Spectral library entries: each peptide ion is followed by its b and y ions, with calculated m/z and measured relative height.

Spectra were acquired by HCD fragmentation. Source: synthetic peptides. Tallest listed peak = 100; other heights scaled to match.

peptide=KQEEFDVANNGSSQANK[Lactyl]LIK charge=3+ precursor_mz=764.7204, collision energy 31
147.113: 100% y1 | 258.127: 75% b4(2+) | 260.197: 21% y2 | 373.281: 3% y3 | 386.203: 13% b3 | 573.397: 5% y4 | 616.781: 12% b11(2+) | 662.314: 6% b5 |
687.440: 15% y5 | 758.477: 30% y6 | 777.341: 37% b6 | 876.410: 18% b7 | 886.536: 5% y7 | 889.458: 3% y16(2+) | 947.447: 11% b8 | 973.568: 29% y8 |
1018.500: 14% y18(2+) | 1060.600: 10% y9 | 1061.490: 25% b9 | 1082.529: 7% y19(2+) | 1117.621: 13% y10 | 1231.664: 5% y11 | 1232.554: 1% b11 | 1345.707: 2% y12

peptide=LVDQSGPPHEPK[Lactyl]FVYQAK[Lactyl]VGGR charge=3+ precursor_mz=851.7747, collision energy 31
175.119: 100% y1 | 213.160: 47% b2 | 232.140: 9% y2 | 289.162: 57% y3 | 294.677: 7% y5(2+) | 328.187: 25% b3 | 330.195: 6% y6(2+) | 388.230: 13% y4 |
456.245: 15% b4 | 466.235: 7% b9(2+) | 475.756: 3% y8(2+) | 588.346: 25% y5 | 600.299: 2% b6 | 659.383: 51% y6 | 747.409: 9% y12(2+) | 880.460: 13% y14(2+) |
931.463: 21% b9 | 950.505: 73% y8 | 977.513: 43% y16(2+) | 1006.023: 42% y17(2+) | 1049.539: 59% y18(2+) | 1060.506: 17% b10 | 1113.569: 12% y19(2+) | 1161.592: 1% b20(2+) |
1171.082: 16% y20(2+) | 1196.642: 14% y10 | 1493.811: 33% y12 | 1603.812: 3% b14

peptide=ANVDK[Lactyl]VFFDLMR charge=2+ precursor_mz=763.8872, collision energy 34
175.119: 22% y1 | 186.087: 81% b2 | 285.156: 11% b3 | 306.159: 10% y2 | 400.183: 9% b4 | 419.243: 37% y3 | 534.270: 18% y4 | 600.299: 9% b5 |
611.311: 1% b10(2+) | 681.339: 29% y5 | 699.367: 4% b6 | 828.407: 100% y6 | 927.476: 65% y7 | 1127.592: 34% y8 | 1242.619: 59% y9 | 1341.687: 13% y10

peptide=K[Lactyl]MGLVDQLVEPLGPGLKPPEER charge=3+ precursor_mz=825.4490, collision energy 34
175.119: 17% y1 | 304.162: 22% y2 | 332.164: 34% b2 | 389.185: 68% b3 | 433.204: 5% y3 | 502.269: 17% b4 | 511.785: 9% y9(2+) | 530.257: 7% y4 |
540.296: 19% y10(2+) | 596.838: 2% y11(2+) | 601.338: 9% b5 | 627.310: 95% y5 | 645.364: 62% y12(2+) | 709.886: 11% y13(2+) | 716.365: 4% b6 | 755.405: 19% y6 |
759.420: 14% y14(2+) | 815.962: 10% y15(2+) | 844.423: 10% b7 | 868.489: 5% y7 | 879.991: 7% y16(2+) | 925.510: 3% y8 | 937.505: 16% y17(2+) | 957.507: 8% b8 |
987.039: 11% y18(2+) | 1022.563: 39% y9 | 1072.092: 20% y20(2+) | 1079.584: 34% y10 | 1137.612: 6% y21(2+) | 1192.668: 8% y11 | 1289.721: 100% y12 | 1418.764: 34% y13 |
1517.832: 19% y14 | 1630.916: 2% y15

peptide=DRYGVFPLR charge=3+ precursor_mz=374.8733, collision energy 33
175.119: 82% y1 | 193.132: 16% y3(2+) | 272.135: 8% b2 | 288.203: 19% y2 | 385.256: 100% y3 | 435.199: 3% b3 | 492.220: 38% b4 | 532.324: 16% y4 |
591.289: 38% b5

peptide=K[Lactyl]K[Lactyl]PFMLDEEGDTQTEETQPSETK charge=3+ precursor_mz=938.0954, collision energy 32
147.113: 13% y1 | 201.123: 2% b2(2+) | 248.160: 14% y2 | 377.203: 6% y3 | 401.239: 46% b2 | 445.246: 7% b6(2+) | 464.235: 5% y4 | 498.292: 2% b3 |
502.760: 2% b7(2+) | 561.288: 100% y5 | 567.281: 2% b8(2+) | 645.361: 10% b4 | 689.346: 10% y6 | 768.350: 5% b12(2+) | 776.401: 19% b5 | 790.394: 18% y7 |
840.366: 1% y15(2+) | 889.485: 11% b6 | 919.437: 12% y8 | 1004.512: 6% b7 | 1048.479: 18% y9 | 1062.470: 1% b17(2+) | 1133.555: 4% b8 | 1149.527: 28% y10 |
1262.597: 2% b9 | 1277.586: 7% y11 | 1319.619: 5% b10 | 1378.633: 1% y12 | 1434.646: 3% b11 | 1493.660: 1% y13 | 1535.693: 2% b12 | 1550.682: 1% y14 |
1663.752: 1% b13 | 1679.724: 1% y15

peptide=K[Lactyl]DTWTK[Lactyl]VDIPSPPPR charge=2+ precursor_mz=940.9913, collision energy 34
175.119: 100% y1 | 316.150: 69% b2 | 417.198: 31% b3 | 466.277: 31% y4 | 650.362: 67% y6 | 763.446: 47% y7 | 878.473: 39% y8 | 977.541: 22% y9 |
1278.705: 29% y11 | 1680.859: 35% y14

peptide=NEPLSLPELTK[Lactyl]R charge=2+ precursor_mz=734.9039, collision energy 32
175.119: 15% y1 | 244.093: 23% b2 | 341.146: 13% b3 | 408.235: 6% y6(2+) | 454.230: 4% b4 | 464.777: 1% y7(2+) | 476.283: 3% y3 | 541.262: 5% b5 |
589.367: 7% y4 | 613.361: 18% y10(2+) | 654.346: 4% b6 | 718.409: 5% y5 | 815.462: 100% y6 | 880.441: 1% b8 | 928.546: 16% y7 | 1015.578: 33% y8 |
1128.662: 13% y9 | 1225.715: 24% y10

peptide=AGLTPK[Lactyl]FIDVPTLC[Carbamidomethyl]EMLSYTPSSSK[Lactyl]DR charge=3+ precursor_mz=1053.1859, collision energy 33
129.066: 8% b2 | 175.119: 37% y1 | 242.150: 22% b3 | 343.198: 11% b4 | 640.366: 13% b6 | 664.326: 10% y5 | 751.358: 15% y6 | 848.411: 100% y7 |
949.458: 62% y8 | 1112.522: 36% y9 | 1114.614: 25% b10 | 1199.554: 61% y10 | 1312.638: 17% y11

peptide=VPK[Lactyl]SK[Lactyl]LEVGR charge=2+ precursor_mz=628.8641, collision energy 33
175.119: 5% y1 | 197.128: 6% b2 | 232.140: 5% y2 | 331.209: 7% y3 | 397.245: 9% b3 | 460.251: 6% y4 | 484.277: 2% b4 | 530.803: 4% y8(2+) |
573.336: 9% y5 | 579.330: 100% y9(2+) | 684.393: 1% b5 | 773.452: 11% y6 | 860.484: 46% y7 | 926.519: 2% b7 | 1060.600: 30% y8 | 1157.652: 7% y9

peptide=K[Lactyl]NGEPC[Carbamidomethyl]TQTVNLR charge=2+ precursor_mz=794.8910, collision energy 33
175.119: 100% y1 | 288.203: 54% y2 | 315.166: 6% b2 | 372.188: 96% b3 | 501.230: 55% b4 | 598.283: 15% b5

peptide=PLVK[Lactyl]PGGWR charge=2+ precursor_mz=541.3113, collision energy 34
175.119: 24% y1 | 211.144: 51% b2 | 286.651: 2% y5(2+) | 310.213: 18% b3 | 386.709: 2% y6(2+) | 436.243: 2% y7(2+) | 475.241: 5% y4 | 510.329: 8% b4 |
572.294: 100% y5 | 772.410: 36% y6 | 871.478: 60% y7 | 984.562: 21% y8

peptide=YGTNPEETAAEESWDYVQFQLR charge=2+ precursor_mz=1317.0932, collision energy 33
175.119: 57% y1 | 221.092: 25% b2 | 416.262: 33% y3 | 563.330: 44% y4 | 691.389: 60% y5 | 790.457: 32% y6 | 953.520: 100% y7 | 1068.547: 46% y8 |
1254.627: 27% y9 | 1341.659: 56% y10 | 1470.701: 39% y11 | 1599.744: 35% y12 | 1670.781: 52% y13 | 1741.818: 26% y14